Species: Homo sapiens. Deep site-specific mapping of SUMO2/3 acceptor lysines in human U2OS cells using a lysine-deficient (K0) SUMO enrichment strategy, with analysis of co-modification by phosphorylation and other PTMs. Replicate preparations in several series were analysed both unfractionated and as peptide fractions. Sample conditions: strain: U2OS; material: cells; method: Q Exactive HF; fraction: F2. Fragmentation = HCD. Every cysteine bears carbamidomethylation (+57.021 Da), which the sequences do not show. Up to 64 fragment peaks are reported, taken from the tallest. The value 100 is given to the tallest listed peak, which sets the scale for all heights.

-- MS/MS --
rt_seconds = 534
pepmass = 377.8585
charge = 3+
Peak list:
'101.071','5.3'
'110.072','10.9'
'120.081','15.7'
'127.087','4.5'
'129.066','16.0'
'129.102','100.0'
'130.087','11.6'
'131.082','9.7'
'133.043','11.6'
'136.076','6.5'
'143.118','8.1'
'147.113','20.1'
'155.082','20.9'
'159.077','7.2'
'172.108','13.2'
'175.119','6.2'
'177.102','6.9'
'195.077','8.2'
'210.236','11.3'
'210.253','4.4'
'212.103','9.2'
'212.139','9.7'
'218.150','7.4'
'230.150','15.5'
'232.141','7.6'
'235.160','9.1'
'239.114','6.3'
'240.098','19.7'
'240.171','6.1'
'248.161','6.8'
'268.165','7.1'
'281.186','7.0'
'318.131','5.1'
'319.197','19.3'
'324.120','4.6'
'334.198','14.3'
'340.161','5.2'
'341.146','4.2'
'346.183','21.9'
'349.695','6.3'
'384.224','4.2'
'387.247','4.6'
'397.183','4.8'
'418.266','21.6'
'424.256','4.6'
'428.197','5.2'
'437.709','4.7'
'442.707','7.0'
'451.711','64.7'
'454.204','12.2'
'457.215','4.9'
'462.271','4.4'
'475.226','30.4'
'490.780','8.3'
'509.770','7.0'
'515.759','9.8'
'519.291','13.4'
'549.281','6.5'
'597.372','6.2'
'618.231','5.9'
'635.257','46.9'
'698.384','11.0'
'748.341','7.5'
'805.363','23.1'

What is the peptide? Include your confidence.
{"TKPGICENGR": "very strong, 99%"}

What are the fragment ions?
133.043: Imm-C(cam), 175.119: y_1, 212.139: b_2-H2O, 230.150: b_2, 232.141: y_2, 268.165: int(PGI), 318.131: y_5++, 346.183: y_3, 384.224: b_4, 428.197: int(PGIC), 442.707: y_8-H2O++, 451.711: y_8++, 457.215: y_4-H2O, 475.226: y_4, 515.759: y_9++, 618.231: y_5-NH3, 635.257: y_5, 748.341: y_6, 805.363: y_7

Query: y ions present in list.
y1, y2, y3, y4, y5, y6, y7, y8 and y9.

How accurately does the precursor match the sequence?
The theoretical value, m/z 377.8574, yields a relative error of +3.0 ppm.